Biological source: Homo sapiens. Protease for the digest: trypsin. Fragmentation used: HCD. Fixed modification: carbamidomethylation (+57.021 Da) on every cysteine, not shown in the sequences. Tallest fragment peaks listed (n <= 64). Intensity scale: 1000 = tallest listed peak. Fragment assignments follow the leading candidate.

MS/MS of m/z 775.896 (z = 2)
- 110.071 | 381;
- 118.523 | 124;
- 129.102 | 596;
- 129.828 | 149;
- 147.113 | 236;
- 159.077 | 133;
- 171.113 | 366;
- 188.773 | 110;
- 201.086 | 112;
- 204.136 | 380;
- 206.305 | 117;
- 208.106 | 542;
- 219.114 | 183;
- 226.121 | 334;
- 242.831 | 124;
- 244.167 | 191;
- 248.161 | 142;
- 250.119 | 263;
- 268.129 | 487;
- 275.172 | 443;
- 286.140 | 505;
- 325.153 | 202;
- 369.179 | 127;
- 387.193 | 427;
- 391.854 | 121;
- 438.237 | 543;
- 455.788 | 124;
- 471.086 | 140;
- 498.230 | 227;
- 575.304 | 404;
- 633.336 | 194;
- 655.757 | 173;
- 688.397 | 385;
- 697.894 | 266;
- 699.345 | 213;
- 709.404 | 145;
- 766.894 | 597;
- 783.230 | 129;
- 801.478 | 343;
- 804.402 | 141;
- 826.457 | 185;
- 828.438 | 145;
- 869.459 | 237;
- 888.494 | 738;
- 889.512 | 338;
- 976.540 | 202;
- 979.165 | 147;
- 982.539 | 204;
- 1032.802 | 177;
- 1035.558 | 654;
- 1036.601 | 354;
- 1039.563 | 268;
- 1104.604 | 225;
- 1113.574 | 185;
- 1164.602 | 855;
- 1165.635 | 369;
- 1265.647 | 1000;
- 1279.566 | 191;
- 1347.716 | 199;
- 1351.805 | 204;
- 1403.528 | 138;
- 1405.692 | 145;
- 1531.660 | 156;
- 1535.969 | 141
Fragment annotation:
147.113 → y(1) +K
204.136 → y(2) +G
275.172 → y(3) +A
438.237 → y(4) +Y
575.304 → y(5) +H
888.494 → y(8) +SII
1035.558 → y(9) +F
1164.602 → y(10) +E
1265.647 → y(11) +T
633.336 → y(11)++
286.140 → b(2) +(ac)-DK
387.193 → b(3) +T
1113.574 → b(9)
129.102 → y(1)-H2O
268.129 → b(2)-H2O
369.179 → b(3)-H2O
766.894 → precursor-H2O++
110.071 → Imm-H
Suggested sequence: (ac)-DKTEFSIIHYAGK (99%)
Mods: acetylation on the N-terminus
Calculated monoisotopic mass: 1549.7777 Da
Cleavages seen: 9 of 12
Protein match: Myosin-11 (MYH11, P35749)
Location: 571-583
Protein's organism: Homo sapiens
Order taken from the database: D1-K2, S6-I8